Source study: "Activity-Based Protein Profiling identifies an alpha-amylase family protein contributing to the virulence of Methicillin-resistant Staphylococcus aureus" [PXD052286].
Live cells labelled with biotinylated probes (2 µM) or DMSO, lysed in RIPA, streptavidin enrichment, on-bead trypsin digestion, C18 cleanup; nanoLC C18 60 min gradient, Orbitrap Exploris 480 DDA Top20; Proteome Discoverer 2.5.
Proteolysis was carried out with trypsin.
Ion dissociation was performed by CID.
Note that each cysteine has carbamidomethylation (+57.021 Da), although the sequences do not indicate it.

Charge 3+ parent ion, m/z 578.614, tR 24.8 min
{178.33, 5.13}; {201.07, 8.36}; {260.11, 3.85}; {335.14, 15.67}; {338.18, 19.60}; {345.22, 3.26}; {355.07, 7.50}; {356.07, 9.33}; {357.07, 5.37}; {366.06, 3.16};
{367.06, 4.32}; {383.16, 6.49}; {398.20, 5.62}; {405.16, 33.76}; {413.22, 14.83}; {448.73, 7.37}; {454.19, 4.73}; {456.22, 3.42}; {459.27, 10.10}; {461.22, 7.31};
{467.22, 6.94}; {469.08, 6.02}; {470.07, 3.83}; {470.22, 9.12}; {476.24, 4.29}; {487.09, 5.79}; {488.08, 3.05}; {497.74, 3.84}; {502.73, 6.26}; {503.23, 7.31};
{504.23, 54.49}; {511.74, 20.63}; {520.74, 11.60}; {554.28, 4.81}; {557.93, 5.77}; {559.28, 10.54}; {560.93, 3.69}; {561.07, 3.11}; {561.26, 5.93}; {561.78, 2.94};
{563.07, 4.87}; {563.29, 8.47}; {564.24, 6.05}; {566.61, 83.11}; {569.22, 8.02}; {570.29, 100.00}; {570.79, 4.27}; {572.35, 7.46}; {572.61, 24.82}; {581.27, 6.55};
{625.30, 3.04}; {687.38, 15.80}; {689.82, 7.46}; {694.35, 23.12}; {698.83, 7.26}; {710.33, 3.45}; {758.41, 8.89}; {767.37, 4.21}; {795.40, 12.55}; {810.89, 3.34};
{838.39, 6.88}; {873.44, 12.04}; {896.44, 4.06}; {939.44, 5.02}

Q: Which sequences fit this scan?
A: GELHCIGATTLNEYR, 0.99

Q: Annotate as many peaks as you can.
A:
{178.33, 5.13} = unknown; {201.07, 8.36} = unknown; {260.11, 3.85} = unknown; {335.14, 15.67} = unknown; {338.18, 19.60} = y2; {345.22, 3.26} = unknown; {355.07, 7.50} = unknown; {356.07, 9.33} = unknown; {357.07, 5.37} = unknown; {366.06, 3.16} = unknown;
{367.06, 4.32} = unknown; {383.16, 6.49} = unknown; {398.20, 5.62} = y6++; {405.16, 33.76} = unknown; {413.22, 14.83} = unknown; {448.73, 7.37} = y7++; {454.19, 4.73} = unknown; {456.22, 3.42} = unknown; {459.27, 10.10} = unknown; {461.22, 7.31} = b9-H2O++;
{467.22, 6.94} = y3; {469.08, 6.02} = unknown; {470.07, 3.83} = unknown; {470.22, 9.12} = b9++; {476.24, 4.29} = unknown; {487.09, 5.79} = unknown; {488.08, 3.05} = unknown; {497.74, 3.84} = unknown; {502.73, 6.26} = unknown; {503.23, 7.31} = unknown;
{504.23, 54.49} = unknown; {511.74, 20.63} = b10-H2O++; {520.74, 11.60} = b10++; {554.28, 4.81} = unknown; {557.93, 5.77} = unknown; {559.28, 10.54} = unknown; {560.93, 3.69} = unknown; {561.07, 3.11} = unknown; {561.26, 5.93} = unknown; {561.78, 2.94} = unknown;
{563.07, 4.87} = unknown; {563.29, 8.47} = unknown; {564.24, 6.05} = y4-NH3; {566.61, 83.11} = unknown; {569.22, 8.02} = unknown; {570.29, 100.00} = unknown; {570.79, 4.27} = unknown; {572.35, 7.46} = unknown; {572.61, 24.82} = p-H2O+++; {581.27, 6.55} = y4;
{625.30, 3.04} = b12-H2O++; {687.38, 15.80} = unknown; {689.82, 7.46} = b13-H2O++; {694.35, 23.12} = y5; {698.83, 7.26} = b13++; {710.33, 3.45} = b6; {758.41, 8.89} = unknown; {767.37, 4.21} = unknown; {795.40, 12.55} = y6; {810.89, 3.34} = unknown;
{838.39, 6.88} = b8; {873.44, 12.04} = unknown; {896.44, 4.06} = y7; {939.44, 5.02} = b9

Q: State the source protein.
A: Chaperone protein ClpB (clpB, Q99VB5), residues 305 to 319.

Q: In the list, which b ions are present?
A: b6, b8, b9, b10 and b13.

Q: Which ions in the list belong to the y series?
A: y2, y3, y4, y5, y6 and y7.